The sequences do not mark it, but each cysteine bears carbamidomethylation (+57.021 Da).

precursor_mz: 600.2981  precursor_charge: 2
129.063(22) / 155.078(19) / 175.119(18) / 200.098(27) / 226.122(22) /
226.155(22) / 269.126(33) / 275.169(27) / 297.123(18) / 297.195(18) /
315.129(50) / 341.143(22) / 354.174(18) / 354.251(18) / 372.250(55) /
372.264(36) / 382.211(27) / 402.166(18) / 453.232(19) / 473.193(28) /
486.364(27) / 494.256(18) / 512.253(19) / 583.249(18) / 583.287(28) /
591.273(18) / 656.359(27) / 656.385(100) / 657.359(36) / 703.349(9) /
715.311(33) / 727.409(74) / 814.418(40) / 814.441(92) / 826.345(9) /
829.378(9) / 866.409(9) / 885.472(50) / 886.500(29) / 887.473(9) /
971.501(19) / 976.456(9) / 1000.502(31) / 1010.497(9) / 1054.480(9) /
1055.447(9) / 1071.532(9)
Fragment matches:
| m/z | ion |
|---|---|
| 275.169 | y3 |
| 297.123 | b4-H2O |
| 315.129 | b4 |
| 473.193 | b6 |
| 583.249 | b8-H2O |
| 727.409 | y9 |
| 814.441 | y10 |
| 885.472 | y11 |
| 1000.502 | y12 |
| 1071.532 | y13 |
What it could be:
* GAAN(+0.98)ASAGPGAVAGK (confidence 99%)
Mods: deamidation on N4; Elemental formula: C49H82N16O19; Precursor mass error: -10.5 ppm; Intensity explained: 31%; Neutral mass: 1198.582 Da

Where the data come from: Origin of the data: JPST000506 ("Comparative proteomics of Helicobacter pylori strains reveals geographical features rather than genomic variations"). Experimental condition: organism: Helicobacter pylori. The digesting enzyme was trypsin.